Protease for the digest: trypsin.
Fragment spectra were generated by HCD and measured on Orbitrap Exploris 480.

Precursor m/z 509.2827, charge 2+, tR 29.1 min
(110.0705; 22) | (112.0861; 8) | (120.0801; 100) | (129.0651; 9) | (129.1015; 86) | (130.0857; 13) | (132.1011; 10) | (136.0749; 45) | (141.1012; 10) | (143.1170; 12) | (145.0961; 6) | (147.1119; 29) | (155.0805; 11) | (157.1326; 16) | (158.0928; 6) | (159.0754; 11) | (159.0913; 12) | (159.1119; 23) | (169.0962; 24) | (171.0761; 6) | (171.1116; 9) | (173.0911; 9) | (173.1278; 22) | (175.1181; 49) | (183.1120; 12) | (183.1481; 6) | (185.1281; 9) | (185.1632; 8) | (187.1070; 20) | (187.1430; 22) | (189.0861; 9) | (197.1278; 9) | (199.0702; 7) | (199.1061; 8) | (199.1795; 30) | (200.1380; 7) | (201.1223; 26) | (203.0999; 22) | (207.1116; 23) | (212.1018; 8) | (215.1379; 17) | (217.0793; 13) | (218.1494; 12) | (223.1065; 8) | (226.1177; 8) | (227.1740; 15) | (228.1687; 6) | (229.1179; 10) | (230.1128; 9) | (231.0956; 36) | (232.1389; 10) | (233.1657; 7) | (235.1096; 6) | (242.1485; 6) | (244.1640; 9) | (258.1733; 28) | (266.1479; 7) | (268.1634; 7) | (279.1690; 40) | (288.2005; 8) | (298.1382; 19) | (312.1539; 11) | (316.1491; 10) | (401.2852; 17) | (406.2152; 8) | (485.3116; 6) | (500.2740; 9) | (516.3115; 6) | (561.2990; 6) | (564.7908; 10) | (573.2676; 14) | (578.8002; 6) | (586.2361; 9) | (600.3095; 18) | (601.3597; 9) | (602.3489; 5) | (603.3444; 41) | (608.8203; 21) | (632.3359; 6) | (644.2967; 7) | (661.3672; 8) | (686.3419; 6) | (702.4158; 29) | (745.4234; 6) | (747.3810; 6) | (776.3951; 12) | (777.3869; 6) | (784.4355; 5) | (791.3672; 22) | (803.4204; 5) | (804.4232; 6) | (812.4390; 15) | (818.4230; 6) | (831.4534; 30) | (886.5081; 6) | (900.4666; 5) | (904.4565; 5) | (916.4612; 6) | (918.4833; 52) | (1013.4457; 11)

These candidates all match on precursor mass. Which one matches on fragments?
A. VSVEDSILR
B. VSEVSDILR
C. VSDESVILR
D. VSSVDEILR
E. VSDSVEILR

Candidate B. Matched b and y fragment ions: 7 for A, 10 for B, 6 for C, 6 for D and 6 for E.

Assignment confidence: near certain
Matched peaks:
imm(R-NH3): 112.0861
y1-NH3: 158.0928
a2: 159.1119
b2-H2O: 169.0962
y1: 175.1181
b2: 187.1070
y2: 288.2005
b3-H2O: 298.1382
b3: 316.1491
y3: 401.2852
p-H2O^2: 500.2740
y4: 516.3115
y5: 603.3444
y6: 702.4158
y7: 831.4534
y8-H2O: 900.4666
y8: 918.4833